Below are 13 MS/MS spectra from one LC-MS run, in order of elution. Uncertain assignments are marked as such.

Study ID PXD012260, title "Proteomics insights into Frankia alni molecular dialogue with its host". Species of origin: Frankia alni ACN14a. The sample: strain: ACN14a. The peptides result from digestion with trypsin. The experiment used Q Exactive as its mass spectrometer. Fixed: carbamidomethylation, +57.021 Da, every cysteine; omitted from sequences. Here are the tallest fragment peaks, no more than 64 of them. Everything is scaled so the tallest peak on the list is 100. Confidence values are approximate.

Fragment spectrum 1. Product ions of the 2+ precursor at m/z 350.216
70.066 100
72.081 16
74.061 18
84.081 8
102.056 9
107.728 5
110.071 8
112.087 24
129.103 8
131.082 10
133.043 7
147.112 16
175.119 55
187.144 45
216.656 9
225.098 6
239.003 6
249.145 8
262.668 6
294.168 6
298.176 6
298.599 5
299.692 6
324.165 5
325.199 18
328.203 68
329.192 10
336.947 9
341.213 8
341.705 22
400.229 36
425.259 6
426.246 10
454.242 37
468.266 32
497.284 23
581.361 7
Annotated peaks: none made
Ranked matches: none found

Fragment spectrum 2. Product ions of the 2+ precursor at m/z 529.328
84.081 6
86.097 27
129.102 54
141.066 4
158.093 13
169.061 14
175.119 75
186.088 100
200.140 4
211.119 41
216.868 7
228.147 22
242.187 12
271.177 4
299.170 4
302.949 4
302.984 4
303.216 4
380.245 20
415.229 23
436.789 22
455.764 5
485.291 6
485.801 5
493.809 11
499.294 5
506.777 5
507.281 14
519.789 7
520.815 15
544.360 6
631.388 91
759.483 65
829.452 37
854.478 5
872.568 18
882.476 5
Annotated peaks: none made
Ranked matches: not identified

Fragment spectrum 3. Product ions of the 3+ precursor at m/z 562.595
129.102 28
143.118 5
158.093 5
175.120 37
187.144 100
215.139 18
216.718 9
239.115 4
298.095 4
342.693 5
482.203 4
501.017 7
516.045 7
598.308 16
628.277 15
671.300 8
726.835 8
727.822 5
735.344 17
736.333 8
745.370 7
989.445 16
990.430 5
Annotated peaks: none made
Ranked matches: none found

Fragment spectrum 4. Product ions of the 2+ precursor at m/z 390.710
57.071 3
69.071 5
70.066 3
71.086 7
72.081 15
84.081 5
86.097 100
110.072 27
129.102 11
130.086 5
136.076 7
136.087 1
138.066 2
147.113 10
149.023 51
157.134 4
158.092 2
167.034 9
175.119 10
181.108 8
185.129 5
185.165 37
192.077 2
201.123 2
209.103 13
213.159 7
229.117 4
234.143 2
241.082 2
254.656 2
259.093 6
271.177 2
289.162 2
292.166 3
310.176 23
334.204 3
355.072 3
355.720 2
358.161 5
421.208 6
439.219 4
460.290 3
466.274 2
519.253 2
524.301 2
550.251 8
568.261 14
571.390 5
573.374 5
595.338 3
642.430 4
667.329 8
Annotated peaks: none made
Ranked matches: no reliable match

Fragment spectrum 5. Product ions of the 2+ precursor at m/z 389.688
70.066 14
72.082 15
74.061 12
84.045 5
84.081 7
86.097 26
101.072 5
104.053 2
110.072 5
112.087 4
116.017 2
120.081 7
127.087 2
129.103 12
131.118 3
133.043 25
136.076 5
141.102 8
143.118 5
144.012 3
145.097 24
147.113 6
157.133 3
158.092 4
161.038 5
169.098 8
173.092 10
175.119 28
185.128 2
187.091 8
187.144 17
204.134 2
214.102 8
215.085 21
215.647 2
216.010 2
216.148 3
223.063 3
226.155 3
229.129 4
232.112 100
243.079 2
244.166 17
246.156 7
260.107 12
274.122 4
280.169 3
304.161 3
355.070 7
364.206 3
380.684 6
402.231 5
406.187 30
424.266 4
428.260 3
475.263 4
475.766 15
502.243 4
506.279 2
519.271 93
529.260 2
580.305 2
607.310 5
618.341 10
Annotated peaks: none made
Ranked matches: no reliable match

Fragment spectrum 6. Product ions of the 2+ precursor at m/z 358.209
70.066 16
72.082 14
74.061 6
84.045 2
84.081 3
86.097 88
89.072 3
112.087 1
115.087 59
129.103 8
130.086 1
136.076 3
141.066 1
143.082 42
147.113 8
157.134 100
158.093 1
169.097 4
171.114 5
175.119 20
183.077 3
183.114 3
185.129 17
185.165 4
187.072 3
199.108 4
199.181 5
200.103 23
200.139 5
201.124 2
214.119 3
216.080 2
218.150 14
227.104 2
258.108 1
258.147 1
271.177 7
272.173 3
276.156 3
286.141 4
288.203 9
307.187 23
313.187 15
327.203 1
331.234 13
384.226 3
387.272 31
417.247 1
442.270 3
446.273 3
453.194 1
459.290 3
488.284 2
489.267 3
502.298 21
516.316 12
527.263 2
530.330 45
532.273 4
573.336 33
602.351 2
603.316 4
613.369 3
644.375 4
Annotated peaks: 175.119: y1, 288.203: y2, 387.272: y3, 502.298: y4, 573.336: y5, 644.375: y6, 143.082: b2, 214.119: b3, 158.093: y1-NH3, 271.177: y2-NH3, 115.087: a2, 187.072: internal AD, 258.108: internal AAD, 286.141: internal ADV, 72.082: immonium V, 86.097: immonium L/I, 112.087: immonium R-NH3
Ranked matches:
- AAADVLR (prob. 0.80)
- AAGEVLR (prob. 0.10)

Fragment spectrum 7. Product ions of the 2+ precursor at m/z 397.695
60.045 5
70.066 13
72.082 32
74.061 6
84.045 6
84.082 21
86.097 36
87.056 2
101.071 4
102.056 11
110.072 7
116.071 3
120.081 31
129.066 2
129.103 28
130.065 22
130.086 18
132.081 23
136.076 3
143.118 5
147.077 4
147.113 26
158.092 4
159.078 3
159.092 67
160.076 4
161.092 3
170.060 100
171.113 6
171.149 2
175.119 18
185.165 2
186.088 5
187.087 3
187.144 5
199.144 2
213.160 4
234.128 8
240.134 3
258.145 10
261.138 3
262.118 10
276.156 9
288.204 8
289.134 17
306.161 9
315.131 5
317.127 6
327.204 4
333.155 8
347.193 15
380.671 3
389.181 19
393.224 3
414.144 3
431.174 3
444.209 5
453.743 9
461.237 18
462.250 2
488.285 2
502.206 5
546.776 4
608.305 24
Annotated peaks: none made
Ranked matches: none found

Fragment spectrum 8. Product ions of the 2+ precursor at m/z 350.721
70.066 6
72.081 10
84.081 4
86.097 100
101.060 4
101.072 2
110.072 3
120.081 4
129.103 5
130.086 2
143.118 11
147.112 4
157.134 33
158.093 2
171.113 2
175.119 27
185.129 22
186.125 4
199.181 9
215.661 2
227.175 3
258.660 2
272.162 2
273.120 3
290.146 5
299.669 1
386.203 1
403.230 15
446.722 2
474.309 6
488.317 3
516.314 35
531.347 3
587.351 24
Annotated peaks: none made
Ranked matches: unknown

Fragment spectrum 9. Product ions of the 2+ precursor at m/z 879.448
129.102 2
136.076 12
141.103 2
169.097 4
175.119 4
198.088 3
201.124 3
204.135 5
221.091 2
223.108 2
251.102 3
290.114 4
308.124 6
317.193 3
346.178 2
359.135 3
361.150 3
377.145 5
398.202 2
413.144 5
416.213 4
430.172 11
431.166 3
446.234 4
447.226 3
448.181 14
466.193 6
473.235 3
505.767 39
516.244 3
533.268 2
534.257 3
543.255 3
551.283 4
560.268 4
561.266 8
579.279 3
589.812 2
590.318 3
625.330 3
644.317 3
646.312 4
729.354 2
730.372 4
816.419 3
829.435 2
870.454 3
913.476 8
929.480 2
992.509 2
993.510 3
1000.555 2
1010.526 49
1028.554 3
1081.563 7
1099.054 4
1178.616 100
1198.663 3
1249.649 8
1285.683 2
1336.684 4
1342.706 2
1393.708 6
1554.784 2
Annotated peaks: none made
Ranked matches: no confident match

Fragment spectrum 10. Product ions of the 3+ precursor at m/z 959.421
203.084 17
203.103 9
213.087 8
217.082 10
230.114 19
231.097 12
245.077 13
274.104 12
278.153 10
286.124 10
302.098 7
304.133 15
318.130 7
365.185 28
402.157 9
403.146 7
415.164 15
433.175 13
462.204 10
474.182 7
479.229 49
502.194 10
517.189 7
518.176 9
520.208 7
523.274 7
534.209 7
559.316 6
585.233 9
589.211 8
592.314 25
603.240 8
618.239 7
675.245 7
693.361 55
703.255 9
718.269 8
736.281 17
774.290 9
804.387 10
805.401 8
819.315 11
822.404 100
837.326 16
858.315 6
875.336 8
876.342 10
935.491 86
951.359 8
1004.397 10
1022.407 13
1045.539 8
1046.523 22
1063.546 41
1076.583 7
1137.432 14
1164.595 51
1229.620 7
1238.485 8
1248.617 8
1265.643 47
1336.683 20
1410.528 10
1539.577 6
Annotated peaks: none made
Ranked matches: not identified
Part of the spectrum fits: MATESTDTGGADTGDEATTQIETLNSMK (3+), giving 203.084: b2, 278.153: y2, 304.133: b3, 365.185: y3, 433.175: b4, 479.229: y4, 520.208: b5, 592.314: y5, 693.361: y6, 736.281: b7, 822.404: y7, 837.326: b8, 935.491: y8, 1022.407: b11, 1063.546: y9, 1137.432: b12, 1164.595: y10, 1238.485: b13, 1265.643: y11, 1336.683: y12, 1410.528: b15, 1539.577: b16

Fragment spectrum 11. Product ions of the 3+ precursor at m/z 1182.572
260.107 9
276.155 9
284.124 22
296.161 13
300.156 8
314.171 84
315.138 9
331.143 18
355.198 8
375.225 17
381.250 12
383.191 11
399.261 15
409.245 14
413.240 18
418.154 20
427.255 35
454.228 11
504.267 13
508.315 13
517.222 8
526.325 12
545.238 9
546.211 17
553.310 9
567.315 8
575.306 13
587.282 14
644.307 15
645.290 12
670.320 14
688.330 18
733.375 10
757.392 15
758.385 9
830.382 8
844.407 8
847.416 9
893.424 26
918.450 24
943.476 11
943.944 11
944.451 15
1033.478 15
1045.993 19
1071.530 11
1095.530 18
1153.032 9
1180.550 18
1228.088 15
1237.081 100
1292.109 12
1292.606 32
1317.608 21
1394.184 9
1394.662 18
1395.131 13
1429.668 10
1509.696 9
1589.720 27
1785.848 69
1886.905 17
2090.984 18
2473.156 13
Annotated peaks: none made
Ranked matches: no peptide assigned

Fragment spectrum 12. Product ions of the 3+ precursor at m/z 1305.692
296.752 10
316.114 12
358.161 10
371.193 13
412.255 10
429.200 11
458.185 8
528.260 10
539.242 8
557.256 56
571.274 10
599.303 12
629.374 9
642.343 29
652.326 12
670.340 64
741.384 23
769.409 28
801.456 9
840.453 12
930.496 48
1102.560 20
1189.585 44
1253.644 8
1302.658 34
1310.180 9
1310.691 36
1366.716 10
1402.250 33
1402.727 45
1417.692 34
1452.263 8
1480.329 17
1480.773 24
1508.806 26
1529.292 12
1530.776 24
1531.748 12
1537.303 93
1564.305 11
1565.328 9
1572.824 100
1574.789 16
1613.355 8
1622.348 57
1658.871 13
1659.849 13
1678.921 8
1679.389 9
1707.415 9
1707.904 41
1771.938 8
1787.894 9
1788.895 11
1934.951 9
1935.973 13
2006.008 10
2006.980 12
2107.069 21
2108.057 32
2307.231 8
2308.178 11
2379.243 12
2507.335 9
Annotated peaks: none made
Ranked matches: no reliable match

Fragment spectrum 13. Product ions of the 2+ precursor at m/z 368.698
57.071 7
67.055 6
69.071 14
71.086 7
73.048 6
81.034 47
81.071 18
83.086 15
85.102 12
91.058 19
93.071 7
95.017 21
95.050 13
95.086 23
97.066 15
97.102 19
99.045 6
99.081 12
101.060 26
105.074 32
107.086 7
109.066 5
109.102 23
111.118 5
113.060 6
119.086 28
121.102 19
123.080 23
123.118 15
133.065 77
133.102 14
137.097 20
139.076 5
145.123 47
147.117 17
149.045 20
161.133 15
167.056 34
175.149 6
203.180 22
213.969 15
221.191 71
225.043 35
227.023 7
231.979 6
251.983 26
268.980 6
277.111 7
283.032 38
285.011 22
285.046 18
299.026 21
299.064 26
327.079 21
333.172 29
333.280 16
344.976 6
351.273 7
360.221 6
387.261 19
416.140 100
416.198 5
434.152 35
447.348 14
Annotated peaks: none made
Ranked matches:
- TVAEVAF (prob. 0.30)